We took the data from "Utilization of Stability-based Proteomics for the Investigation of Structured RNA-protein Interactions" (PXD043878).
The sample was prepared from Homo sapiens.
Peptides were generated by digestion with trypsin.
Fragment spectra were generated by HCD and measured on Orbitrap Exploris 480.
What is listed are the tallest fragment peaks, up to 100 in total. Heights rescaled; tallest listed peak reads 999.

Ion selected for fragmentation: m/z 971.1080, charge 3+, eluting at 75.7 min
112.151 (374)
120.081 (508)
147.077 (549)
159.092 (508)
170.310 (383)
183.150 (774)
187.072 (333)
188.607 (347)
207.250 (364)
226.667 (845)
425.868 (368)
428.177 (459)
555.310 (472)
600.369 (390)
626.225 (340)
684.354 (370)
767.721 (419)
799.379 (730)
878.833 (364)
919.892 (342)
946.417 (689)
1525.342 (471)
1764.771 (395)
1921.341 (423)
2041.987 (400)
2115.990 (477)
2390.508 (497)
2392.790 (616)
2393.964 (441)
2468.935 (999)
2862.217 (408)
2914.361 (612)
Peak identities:
ion	m/z
y1	147.077
W immonium	159.092
internal-PSDQ	428.177
b2	555.310
b3	684.354
b4	799.379
b5	946.417
Candidate: [TMTpro]-SYEDM[Oxidation]IGEEVPSDQYYWAPLAQ, 60%
Observed mass: 2910.302 Da